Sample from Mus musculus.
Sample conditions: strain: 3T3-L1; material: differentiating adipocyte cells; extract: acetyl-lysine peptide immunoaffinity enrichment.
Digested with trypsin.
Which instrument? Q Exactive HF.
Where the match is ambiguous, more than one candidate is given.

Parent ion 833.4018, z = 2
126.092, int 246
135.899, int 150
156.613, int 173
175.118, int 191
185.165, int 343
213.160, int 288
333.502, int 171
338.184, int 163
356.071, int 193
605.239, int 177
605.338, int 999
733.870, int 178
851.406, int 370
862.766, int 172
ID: LVMEDGK(ac)MDPVAYR (probable)
PTMs: acetylation on K7
Molecular formula: C72H116N18O23S2
Calculated mass: 1664.7902 Da
Precursor error: -0.7 ppm
Explained intensity: 68%
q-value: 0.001
Observed mass: 1664.789 Da
Order taken from the database: L1-V2, M3-K7, M8-D9, P10-A12
Interpreted peaks: 126.092 immonium K(ac)-NH3 | 175.118 y1 | 185.165 a2 | 213.160 b2 | 338.184 y2 | 605.338 y5 | 851.406 y7